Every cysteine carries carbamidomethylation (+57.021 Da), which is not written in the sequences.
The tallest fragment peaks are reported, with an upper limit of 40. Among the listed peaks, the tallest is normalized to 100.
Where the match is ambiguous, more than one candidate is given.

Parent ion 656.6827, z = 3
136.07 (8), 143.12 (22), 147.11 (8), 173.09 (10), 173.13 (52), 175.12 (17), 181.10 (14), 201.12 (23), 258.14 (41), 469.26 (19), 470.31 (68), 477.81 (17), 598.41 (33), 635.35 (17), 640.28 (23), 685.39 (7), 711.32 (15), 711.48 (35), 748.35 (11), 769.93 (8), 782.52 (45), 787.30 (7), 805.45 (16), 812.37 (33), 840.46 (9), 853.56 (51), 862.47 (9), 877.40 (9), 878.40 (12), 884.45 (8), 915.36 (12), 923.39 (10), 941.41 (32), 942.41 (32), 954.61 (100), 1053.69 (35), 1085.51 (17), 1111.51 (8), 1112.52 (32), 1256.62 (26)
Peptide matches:
  M[Oxidation]PNANDQQVTAALKPVVR, firm, 99%
Modifications: oxidation on M1; Precursor error: +0.2 ppm; Bonds covered: 12 of 17; Residues the ladder does not order: M1-P2, N5-Q7, P15-V17
Marked peaks: 173.09: TA internal, 173.13: VT-CO internal, 175.12: y(1), 181.10: b(2)-CH4SO, 201.12: VT internal, 470.31: y(4), 477.81: y(9)++, 598.41: y(5), 635.35: precursor-CH4SO+++, 711.48: y(6), 769.93: y(14)++, 782.52: y(7), 787.30: b(7), 805.45: y(15)++, 853.56: y(8), 862.47: y(16)++, 915.36: b(8), 954.61: y(9), 1053.69: y(10)

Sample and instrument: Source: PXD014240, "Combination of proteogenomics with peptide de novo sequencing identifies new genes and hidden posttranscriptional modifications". Sampled organism(s): Sordaria macrospora. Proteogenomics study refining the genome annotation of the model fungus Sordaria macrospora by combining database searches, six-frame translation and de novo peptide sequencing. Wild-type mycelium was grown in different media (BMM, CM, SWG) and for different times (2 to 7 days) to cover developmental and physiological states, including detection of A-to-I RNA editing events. The sample: strain: R19027 (wild type); genotype: wild type; genome: PRJNA391581; material: mycelium; time: 7 days; medium: BMM liquid medium; method: trypsin digestion, pH 8. Digestion of the proteins employed trypsin.